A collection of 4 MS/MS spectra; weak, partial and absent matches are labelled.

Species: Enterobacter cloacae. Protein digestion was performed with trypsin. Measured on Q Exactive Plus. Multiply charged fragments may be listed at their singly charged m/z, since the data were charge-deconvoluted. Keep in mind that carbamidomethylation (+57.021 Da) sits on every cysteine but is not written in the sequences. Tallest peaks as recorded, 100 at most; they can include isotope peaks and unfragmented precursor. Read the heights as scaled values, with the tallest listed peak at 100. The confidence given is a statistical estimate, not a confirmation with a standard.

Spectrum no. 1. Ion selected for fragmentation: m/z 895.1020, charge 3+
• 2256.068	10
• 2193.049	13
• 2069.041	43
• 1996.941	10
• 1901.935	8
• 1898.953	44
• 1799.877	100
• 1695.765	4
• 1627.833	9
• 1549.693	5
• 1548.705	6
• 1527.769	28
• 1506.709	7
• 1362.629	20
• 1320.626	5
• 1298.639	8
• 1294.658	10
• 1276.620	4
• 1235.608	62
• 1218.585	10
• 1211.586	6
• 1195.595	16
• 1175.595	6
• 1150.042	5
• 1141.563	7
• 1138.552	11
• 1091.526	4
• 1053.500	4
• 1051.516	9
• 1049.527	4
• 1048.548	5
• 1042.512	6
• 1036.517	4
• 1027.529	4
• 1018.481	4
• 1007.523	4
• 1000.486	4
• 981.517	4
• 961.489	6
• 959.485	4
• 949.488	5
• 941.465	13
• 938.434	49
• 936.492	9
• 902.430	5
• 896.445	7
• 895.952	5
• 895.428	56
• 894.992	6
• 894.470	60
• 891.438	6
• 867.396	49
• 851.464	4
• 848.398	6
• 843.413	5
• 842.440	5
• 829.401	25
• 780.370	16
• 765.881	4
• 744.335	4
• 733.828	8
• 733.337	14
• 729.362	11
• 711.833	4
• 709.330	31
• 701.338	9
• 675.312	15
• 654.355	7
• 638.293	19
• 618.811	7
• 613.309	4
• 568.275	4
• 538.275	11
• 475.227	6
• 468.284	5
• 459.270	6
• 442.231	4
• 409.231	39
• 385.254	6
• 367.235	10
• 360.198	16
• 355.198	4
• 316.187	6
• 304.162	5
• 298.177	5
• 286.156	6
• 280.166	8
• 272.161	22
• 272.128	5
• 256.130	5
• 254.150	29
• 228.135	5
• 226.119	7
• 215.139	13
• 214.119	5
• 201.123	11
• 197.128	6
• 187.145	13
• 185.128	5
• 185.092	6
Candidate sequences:
#1 GITITSAATTAFWSGM[+15.9949]AK[+43.0058]QYEPHR: 85%
#2 another sequence or form: 15%
Peak identities: 254.150 b3-H2O, 272.161 b3, 367.235 b4-H2O, 409.231 y3, 468.284 b5-H2O, 538.275 y4, 638.293 y10++, 701.338 y5, 829.401 y6, 848.398 y13++, 1000.486 y7, 1150.042 y20++, 1218.585 y9, 1362.629 y11, 1548.705 y12, 1695.765 y13

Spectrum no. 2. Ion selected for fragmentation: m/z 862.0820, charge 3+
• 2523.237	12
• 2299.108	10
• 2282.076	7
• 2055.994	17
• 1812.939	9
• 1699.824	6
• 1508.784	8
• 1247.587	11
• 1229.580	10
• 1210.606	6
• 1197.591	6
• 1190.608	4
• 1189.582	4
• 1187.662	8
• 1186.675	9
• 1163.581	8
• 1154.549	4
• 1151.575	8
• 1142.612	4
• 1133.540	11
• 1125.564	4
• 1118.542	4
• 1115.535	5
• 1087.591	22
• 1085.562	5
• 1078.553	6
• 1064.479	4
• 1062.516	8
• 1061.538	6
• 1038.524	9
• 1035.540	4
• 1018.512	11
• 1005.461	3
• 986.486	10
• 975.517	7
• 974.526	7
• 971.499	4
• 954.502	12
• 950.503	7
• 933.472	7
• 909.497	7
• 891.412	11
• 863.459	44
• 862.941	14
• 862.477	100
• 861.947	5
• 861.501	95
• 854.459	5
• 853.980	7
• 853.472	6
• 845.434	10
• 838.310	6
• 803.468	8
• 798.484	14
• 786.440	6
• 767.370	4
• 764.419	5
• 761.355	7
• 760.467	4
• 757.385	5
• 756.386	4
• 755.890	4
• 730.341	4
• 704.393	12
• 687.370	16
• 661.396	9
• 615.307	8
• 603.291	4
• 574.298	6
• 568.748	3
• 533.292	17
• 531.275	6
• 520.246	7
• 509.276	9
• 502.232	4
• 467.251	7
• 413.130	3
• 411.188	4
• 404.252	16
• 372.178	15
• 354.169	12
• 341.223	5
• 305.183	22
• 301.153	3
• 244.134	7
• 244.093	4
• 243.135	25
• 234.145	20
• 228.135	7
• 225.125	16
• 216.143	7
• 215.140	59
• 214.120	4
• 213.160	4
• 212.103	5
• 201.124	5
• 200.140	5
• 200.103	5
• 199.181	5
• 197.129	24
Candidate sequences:
#1 EIELEDKFENMGAQM[+15.9949]VK[+43.0058]EVASK: 90%
Peak identities: 200.103 internal AQ, 215.140 a2, 216.143 a2 iso1, 225.125 b2-H2O, 234.145 y2, 243.135 b2, 244.093 internal EN, 301.153 internal K[+43.0058]E, 305.183 y3, 354.169 b3-H2O, 372.178 b3, 404.252 y4, 467.251 b4-H2O, 520.246 internal EDKF, 531.275 y9-NH3++, 533.292 y5, 687.370 y6-NH3, 704.393 y6, 786.440 y7-NH3, 803.468 y7, 933.472 y8-NH3, 950.503 y8, 986.486 b8-H2O, 1061.538 y9-NH3, 1078.553 y9, 1115.535 b9-H2O, 1133.540 b9, 1189.582 y11-NH3, 1229.580 b10-H2O, 1247.587 b10

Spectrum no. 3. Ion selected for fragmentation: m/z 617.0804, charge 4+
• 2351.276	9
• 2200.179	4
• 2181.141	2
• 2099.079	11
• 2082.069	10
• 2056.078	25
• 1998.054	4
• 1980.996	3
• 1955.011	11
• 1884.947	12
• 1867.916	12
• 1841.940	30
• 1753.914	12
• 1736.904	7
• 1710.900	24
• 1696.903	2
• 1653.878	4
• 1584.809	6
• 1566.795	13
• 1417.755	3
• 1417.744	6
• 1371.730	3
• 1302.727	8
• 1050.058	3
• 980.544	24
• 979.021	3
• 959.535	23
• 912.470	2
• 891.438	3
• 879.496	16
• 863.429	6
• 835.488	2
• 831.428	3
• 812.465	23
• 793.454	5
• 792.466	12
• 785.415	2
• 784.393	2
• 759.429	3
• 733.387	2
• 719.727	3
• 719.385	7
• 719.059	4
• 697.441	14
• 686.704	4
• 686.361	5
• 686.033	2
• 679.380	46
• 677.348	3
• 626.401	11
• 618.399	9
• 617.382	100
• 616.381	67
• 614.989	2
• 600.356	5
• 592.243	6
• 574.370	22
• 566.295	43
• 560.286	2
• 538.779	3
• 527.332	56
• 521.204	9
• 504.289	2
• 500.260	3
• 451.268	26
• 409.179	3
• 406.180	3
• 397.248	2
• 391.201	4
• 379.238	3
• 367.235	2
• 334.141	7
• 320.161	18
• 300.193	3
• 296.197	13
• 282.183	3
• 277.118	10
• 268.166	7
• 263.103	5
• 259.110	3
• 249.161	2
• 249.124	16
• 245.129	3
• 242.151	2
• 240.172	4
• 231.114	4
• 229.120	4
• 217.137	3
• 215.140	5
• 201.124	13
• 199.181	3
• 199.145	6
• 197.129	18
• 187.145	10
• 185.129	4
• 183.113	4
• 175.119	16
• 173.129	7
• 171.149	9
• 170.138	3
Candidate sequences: no reliable match

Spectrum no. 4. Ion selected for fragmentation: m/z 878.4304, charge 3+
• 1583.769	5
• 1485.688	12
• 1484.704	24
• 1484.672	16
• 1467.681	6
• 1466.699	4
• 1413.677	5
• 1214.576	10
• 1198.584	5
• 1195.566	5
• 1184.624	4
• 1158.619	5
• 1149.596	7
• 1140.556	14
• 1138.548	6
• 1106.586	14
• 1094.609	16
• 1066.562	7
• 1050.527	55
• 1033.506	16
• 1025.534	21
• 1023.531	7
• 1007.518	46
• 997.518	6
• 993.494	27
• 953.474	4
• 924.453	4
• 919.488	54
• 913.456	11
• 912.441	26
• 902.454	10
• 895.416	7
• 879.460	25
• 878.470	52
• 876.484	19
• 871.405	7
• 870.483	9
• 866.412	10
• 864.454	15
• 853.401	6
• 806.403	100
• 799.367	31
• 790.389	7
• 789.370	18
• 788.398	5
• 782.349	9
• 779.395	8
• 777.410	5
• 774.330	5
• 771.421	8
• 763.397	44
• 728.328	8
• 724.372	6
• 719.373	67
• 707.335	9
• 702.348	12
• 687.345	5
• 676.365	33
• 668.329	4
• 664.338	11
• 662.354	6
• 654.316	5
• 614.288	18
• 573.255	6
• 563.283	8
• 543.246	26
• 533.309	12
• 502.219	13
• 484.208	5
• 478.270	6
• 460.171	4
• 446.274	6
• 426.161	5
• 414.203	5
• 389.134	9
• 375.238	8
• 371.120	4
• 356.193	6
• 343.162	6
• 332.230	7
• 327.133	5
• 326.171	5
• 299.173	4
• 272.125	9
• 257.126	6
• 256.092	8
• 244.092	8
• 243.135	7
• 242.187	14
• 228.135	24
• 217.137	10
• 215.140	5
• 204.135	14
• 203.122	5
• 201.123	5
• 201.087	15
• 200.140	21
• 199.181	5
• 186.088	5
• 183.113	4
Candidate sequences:
#1 AEAGDVANAILDGTDAVMLSGESAK[+43.0058]GK: 90%
Peak identities: 183.113 internal LS-H2O, 186.088 internal AN, 201.087 b2, 201.123 internal LS, 204.135 y2, 244.092 internal AGD, 257.126 internal ANA, 272.125 b3, 299.173 internal NAI, 343.162 internal AGDV, 356.193 internal VANA, 375.238 y3, 389.134 internal DGTD, 426.161 b5-H2O, 446.274 y4, 533.309 y5, 543.246 b6, 614.288 b7, 662.354 y6, 668.329 y13++, 702.348 y7-NH3, 719.373 y7, 728.328 b8, 782.349 b9-NH3, 788.398 y8-H2O, 789.370 y8-NH3, 799.367 b9, 806.403 y8, 895.416 b10-NH3, 902.454 y9-NH3, 912.441 b10, 919.488 y9, 953.474 y19++, 1007.518 b11-H2O, 1025.534 b11, 1033.506 y10-NH3, 1050.527 y10, 1140.556 b12, 1149.596 y11, 1413.677 b15, 1466.699 b16-H2O, 1467.681 b16-NH3, 1484.672 b16, 1485.688 b16 iso1, 1583.769 b17